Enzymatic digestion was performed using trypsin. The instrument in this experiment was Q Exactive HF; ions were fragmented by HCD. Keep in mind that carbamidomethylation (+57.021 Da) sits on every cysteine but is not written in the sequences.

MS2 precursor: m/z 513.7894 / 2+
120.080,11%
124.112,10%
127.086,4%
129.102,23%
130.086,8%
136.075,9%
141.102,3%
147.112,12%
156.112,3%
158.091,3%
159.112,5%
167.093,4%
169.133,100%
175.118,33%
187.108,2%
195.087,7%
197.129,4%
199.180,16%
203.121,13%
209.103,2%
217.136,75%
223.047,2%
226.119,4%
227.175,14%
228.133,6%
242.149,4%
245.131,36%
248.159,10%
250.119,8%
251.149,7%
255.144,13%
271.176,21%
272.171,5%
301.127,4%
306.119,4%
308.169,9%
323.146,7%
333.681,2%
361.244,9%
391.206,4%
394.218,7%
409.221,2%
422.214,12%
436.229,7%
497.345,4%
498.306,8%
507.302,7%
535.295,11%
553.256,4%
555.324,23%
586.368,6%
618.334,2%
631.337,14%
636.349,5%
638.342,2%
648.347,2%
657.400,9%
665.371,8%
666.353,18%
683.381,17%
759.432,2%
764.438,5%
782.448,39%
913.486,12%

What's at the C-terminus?
Lysine [K].

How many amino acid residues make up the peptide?
A total of 9 residues.

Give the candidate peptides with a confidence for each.
LMVQGHLTK
Match confidence: confident, 99%

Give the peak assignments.
147.112 = y1; 248.159 = y2; 361.244 = y3; 498.306 = y4; 555.324 = y5; 683.381 = y6; 782.448 = y7; 913.486 = y8; 245.131 = b2; 129.102 = y1-H2O; 130.086 = y1-NH3; 665.371 = y6-H2O; 666.353 = y6-NH3; 333.681 = y6-NH3^2; 764.438 = y7-H2O; 217.136 = a2; 308.169 = internal-GHL; 323.146 = internal-QGH; 409.221 = internal-GHLT; 422.214 = internal-VQGH; 436.229 = internal-QGHL

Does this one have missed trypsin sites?
Zero.